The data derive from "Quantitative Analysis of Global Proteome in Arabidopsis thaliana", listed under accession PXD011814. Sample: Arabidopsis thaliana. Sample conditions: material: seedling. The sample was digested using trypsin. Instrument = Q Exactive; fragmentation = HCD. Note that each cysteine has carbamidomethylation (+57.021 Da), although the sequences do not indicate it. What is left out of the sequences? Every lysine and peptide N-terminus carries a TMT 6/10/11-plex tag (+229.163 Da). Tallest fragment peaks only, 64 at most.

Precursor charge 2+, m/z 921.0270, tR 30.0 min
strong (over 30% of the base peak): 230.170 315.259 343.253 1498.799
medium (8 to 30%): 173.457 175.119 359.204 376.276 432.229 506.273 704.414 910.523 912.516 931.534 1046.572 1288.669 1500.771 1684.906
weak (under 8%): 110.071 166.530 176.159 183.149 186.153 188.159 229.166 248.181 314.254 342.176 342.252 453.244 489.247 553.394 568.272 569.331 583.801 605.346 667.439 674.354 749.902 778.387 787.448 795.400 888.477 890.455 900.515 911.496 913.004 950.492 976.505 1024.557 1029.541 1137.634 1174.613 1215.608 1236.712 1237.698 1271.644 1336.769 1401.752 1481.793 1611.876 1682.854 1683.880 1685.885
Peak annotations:
175.119: y1
359.204: y3
506.273: y4
605.346: y5
704.414: y6
931.534: y8
1046.572: y9
1174.613: y10
1288.669: y11
1401.752: y12
1498.799: y13
749.902: y13^2
343.253: b1
553.394: b3
667.439: b4
910.523: b6
1024.557: b7
1137.634: b8
1236.712: b9
342.176: y3-NH3
489.247: y4-NH3
1029.541: y9-NH3
1271.644: y11-NH3
1481.793: y13-NH3
315.259: a1
912.516: prec-NH3^2
453.244: int PINQ
568.272: int PINQD
230.170: whole tag
Putative IDs:
  IPINQDNIVVFPSR (99%)
PTMs: only the fixed ones
Molecular formula: C81[13C]4H138N21[15N]O23
Theoretical neutral mass: 1840.0410 Da
Mass error: -0.8 ppm
Backbone bonds with an ion: 12 of 13
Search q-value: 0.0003
Order not fixed by the main ion series: P12-S13